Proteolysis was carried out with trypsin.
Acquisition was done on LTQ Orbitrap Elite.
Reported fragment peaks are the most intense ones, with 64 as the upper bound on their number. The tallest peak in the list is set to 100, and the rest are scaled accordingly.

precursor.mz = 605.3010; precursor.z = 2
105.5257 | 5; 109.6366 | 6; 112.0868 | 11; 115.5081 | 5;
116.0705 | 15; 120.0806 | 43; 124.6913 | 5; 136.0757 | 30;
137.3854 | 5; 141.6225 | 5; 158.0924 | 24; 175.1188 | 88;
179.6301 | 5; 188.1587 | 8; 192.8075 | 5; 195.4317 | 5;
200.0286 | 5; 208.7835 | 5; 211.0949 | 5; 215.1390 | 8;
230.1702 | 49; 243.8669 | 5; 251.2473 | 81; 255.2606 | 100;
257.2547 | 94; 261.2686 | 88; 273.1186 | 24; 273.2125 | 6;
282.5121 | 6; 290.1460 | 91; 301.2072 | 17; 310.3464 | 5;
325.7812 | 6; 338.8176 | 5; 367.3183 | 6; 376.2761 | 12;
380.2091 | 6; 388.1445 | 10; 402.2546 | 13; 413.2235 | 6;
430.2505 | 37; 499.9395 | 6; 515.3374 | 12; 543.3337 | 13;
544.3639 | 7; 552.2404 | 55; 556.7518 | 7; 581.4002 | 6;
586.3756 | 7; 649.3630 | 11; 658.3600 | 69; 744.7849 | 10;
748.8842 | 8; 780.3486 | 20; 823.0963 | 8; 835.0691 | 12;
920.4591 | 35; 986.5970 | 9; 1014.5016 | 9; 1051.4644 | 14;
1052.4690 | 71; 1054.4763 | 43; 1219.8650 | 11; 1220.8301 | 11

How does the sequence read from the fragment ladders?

From precursor m/z 605.3010 and charge 2+, the neutral mass comes to 1208.587 Da.

Series: y; read from: C-terminus; start: water plus a proton (19.018):
y1 175.1188: +156.1010 = R
y2 290.1460: +115.0272 = D
y4 552.2404: +262.0944 = maybe D + F, or M + M; order not shown
y6 780.3486: +228.1082 = maybe D + L/I, or E + V, or M + P; order not shown
How far from the last y ion to MH+? 429.25 = maybe A + E, after taking off the terminal +229.16; order not shown

b series | from N-terminus | start H+ (1.007):
b1 301.2072: +300.1999 = A with the terminal +229.16
b2 430.2505: +129.0433 = E
b3 543.3337: +113.0832 = L/I
b4 658.3600: +115.0263 = D
b6 920.4591: +262.0991 = maybe D + F, or M + M; order not shown
What is left from the last b ion to MH+ less water: 271.13 = maybe D + R; order not shown

Reading, N- to C-terminus: [TMT6plex]-AELD<262.0991>DR (unresolved stretches are given as masses). L stands for leucine or isoleucine, which have the same mass.

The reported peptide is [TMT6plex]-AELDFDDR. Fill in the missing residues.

FD accounts for the 262.0991 gap (calc. 262.095).
Peptide mass: 1208.588 Da (calculated).

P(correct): 0.99
Annotation:
- 112.0868: immonium R-17
- 120.0806: immonium F
- 158.0924: y1-17
- 175.1188: y1
- 230.1702: tag ion
- 273.1186: y2-17
- 273.2125: a1
- 290.1460: y2
- 301.2072: b1
- 388.1445: y3-17
- 402.2546: a2
- 430.2505: b2
- 515.3374: a3
- 543.3337: b3
- 552.2404: y4
- 658.3600: b4
- 780.3486: y6
- 920.4591: b6